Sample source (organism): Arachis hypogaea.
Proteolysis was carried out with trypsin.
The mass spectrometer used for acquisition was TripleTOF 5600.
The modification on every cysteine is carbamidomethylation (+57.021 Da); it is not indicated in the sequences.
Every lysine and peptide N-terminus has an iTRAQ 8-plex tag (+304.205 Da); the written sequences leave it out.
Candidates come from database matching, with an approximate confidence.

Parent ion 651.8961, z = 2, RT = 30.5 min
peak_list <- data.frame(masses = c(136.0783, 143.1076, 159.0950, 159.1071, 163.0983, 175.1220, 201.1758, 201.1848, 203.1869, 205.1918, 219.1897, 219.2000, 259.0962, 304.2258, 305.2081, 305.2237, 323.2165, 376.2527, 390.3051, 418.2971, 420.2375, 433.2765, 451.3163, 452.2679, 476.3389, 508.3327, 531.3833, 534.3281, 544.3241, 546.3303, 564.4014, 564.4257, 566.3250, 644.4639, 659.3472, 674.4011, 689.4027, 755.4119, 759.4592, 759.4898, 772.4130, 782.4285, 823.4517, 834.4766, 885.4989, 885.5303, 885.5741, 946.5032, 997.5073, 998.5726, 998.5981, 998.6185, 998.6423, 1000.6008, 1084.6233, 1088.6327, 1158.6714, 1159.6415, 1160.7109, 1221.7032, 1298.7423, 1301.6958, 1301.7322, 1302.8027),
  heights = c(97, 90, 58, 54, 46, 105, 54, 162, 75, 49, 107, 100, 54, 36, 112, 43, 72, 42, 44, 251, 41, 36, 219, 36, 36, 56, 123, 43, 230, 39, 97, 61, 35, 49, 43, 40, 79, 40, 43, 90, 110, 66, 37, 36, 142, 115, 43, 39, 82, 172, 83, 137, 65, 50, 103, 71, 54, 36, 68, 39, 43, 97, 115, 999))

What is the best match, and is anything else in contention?
  LLLDLQQR (high)

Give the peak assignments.
m/z 175.1220: y1
m/z 544.3241: y4
m/z 659.3472: y5
m/z 885.5303: y7
m/z 418.2971: b1
m/z 531.3833: b2
m/z 644.4639: b3
m/z 759.4898: b4
m/z 755.4119: y6-NH3
m/z 390.3051: a1
m/z 1302.8027: prec